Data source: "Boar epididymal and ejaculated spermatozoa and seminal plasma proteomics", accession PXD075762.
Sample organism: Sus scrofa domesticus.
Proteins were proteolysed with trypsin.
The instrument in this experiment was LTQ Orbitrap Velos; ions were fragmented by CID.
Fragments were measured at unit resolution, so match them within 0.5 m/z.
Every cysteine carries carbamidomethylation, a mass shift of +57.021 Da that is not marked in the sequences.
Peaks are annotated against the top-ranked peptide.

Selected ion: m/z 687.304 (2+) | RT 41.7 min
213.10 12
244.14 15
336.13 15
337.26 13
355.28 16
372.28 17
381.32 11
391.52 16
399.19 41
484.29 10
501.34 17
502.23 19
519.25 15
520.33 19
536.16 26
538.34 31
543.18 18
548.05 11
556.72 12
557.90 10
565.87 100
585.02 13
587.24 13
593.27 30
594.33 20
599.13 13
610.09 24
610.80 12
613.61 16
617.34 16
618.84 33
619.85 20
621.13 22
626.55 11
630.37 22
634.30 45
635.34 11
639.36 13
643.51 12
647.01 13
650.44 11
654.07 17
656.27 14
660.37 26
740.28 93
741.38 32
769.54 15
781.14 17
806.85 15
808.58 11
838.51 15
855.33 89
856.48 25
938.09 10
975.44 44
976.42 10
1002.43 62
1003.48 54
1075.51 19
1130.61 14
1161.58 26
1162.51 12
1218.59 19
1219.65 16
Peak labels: {"y2": 213.10, "y3": 399.19, "y4": 536.16, "y5": 593.27, "y6": 740.28, "y7": 855.33, "y8": 1002.43, "y9": 1130.61, "y9(2+)": 565.87, "y10(2+)": 630.37, "b2": 244.14, "b3": 372.28, "b4": 519.25, "b5": 634.30, "b7": 838.51, "b8": 975.44, "b9": 1161.58, "b10": 1218.59, "b4-H2O": 501.34, "b4-NH3": 502.23, "b5-NH3": 617.34, "b5 M+1": 635.34, "y6 M+1": 741.38, "y7 M+1": 856.48, "b8 M+1": 976.42, "b9 M+1": 1162.51, "b10 M+1": 1219.65}
Leading candidate: NEKFDFGHWGH
Certainty: 0.99
Close rivals: none
Mods: none
Molecular formula: C64H80N18O17
Theoretical neutral mass: 1372.5949 Da
Neutral mass: 1372.593 Da